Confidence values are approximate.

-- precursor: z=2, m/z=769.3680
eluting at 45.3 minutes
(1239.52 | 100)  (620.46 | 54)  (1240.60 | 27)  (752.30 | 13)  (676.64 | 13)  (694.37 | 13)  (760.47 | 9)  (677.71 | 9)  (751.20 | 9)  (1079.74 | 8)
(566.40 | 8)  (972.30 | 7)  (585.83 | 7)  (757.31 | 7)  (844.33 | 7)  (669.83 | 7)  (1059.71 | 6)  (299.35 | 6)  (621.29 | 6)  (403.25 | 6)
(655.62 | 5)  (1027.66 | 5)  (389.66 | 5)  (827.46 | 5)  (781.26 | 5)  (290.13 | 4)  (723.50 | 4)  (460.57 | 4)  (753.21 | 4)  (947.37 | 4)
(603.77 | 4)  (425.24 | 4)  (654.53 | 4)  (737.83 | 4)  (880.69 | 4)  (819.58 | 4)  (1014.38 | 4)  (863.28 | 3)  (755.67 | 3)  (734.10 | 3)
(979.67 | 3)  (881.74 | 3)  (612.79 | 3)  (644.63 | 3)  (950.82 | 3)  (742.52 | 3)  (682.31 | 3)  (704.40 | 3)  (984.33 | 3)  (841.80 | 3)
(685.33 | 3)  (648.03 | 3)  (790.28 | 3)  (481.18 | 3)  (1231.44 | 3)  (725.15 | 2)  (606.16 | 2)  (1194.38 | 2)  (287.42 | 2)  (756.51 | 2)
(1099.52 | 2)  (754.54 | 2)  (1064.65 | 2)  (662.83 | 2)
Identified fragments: 290.13 -> y2, 299.35 -> b3, 403.25 -> y3, 566.40 -> y4, 620.46 -> y11++, 676.64 -> y12++ or y6-H2O, 694.37 -> y6, 760.47 -> precursor-H2O++, 827.46 -> b8-NH3, 844.33 -> b8, 1239.52 -> y11, 1240.60 -> y11 isotope
Matches:
  ANIPDFDAGAYIDR [0.99]
Chemical formula: C68H100N18O23 | Calculated monoisotopic mass: 1536.7209 Da | Matched intensity: 54% | Backbone bonds with an ion: 5 of 13 | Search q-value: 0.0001 | Precursor neutral mass: 1536.721 Da | Order not shown by the fragments: A1-I3, P4-A8, G9-A10, D13-R14

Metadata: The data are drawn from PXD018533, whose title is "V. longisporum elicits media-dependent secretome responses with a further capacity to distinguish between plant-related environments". The sample material stems from Verticillium longisporum. Protease: trypsin. Fragment spectra were generated by CID and measured on LTQ Orbitrap Velos. MS2 resolution: low (0.5 m/z tolerance).